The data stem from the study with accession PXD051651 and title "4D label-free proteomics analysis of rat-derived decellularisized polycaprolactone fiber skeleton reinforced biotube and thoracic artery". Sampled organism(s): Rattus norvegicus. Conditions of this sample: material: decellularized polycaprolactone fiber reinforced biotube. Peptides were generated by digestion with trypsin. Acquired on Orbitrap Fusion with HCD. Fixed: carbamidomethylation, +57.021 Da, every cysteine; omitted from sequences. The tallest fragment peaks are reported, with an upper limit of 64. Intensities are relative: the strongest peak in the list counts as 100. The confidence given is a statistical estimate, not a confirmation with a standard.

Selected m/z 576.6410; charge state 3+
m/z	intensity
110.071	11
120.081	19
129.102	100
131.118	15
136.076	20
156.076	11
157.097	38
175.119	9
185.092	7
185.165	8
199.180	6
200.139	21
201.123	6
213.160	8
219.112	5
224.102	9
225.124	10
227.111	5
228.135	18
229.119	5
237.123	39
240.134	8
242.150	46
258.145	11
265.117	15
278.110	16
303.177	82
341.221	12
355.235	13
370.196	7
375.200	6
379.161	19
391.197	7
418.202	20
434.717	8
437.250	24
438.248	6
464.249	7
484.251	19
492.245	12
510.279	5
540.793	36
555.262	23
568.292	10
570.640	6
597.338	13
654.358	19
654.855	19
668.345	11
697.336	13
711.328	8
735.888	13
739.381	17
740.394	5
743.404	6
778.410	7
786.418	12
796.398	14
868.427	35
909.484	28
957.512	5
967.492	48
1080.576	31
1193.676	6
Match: GVTYNIIVEALHN[+0.9840]QR - near certain
PTMs: deamidation on N13
Elemental formula: C76H122N22O24
Mass error: +0.5 ppm
Cleavages seen: 13 of 14
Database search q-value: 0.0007
Protein: Fibronectin (Fn1, P04937)
Protein positions: 2255-2269
Order not fixed by the main ion series: G1-V2
Matched peaks: {"110.071": "imm H", "129.102": "a2", "136.076": "imm Y", "157.097": "b2", "175.119": "y1", "185.165": "int IV-CO", "200.139": "int NI-CO", "201.123": "int VT", "213.160": "int IV", "228.135": "int NI", "229.119": "int VE", "237.123": "int TY-CO", "240.134": "b3-H2O", "258.145": "b3", "265.117": "int TY", "303.177": "y2", "341.221": "int NII", "370.196": "y6++", "379.161": "int TYN", "391.197": "int YNI", "418.202": "y3", "434.717": "y7++", "484.251": "y8++", "492.245": "int TYNI", "540.793": "y9++", "555.262": "y4", "570.640": "prec-H2O+++", "597.338": "y10++", "654.358": "y11++", "654.855": "y11++ 13C", "668.345": "y5", "735.888": "y12++", "739.381": "y6", "743.404": "b7-H2O", "786.418": "y13++", "868.427": "y7", "967.492": "y8", "1080.576": "y9"}